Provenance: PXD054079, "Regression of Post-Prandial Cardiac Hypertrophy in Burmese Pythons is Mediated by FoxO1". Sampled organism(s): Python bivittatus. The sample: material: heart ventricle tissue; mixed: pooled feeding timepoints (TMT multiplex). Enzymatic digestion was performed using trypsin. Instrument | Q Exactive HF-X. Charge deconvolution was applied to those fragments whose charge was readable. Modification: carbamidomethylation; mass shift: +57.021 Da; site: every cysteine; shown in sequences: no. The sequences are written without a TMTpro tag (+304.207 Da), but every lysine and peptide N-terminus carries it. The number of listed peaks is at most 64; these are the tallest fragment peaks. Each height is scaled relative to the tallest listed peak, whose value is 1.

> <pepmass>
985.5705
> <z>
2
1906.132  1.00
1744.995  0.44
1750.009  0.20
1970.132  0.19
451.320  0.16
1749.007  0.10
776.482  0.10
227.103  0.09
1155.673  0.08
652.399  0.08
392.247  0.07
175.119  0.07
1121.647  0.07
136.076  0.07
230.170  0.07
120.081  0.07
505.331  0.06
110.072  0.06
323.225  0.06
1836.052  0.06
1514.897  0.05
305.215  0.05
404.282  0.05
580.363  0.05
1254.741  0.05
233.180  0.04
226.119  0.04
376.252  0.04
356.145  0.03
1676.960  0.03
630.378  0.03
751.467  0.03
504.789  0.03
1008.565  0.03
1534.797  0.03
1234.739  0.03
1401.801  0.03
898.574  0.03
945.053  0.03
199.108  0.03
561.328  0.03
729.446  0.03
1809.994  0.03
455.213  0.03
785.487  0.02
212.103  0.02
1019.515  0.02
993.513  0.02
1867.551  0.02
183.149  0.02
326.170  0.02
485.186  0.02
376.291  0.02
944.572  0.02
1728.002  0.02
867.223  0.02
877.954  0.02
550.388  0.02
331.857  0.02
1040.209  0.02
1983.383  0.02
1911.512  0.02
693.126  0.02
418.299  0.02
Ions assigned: 175.119 [y1]; 392.247 [b1]; 505.331 [b2]; 652.399 [b3]; 751.467 [b4]; 1008.565 [b6]; 1121.647 [b7]; 1234.739 [b8]; 785.487 [y7-CH4SO]; 898.574 [y8-CH4SO]; 1155.673 [y10-CH4SO]; 1254.741 [y11-CH4SO]; 1401.801 [y12-CH4SO]; 1514.897 [y13-CH4SO]; 1970.132 [prec]; 120.081 [imm. F]; 305.215 [intact tag]
Best candidate: SLFVQELLLSTLM(+15.99)R - 90%
PTMs: oxidation on M13
Elemental formula: C83[13C]7H153N19[15N]2O25S
Calculated mass: 1969.1243 Da
Error: +1.1 ppm
Bonds covered: 8 of 13
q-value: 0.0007
From protein: E3 ubiquitin-protein ligase KCMF1 (KCMF1, A0A9F2NQ81)
Residues: 317-330
Taxon: Python bivittatus
Measured neutral mass: 1969.126 Da
Order not shown by the fragments: Q5-E6, L9-M13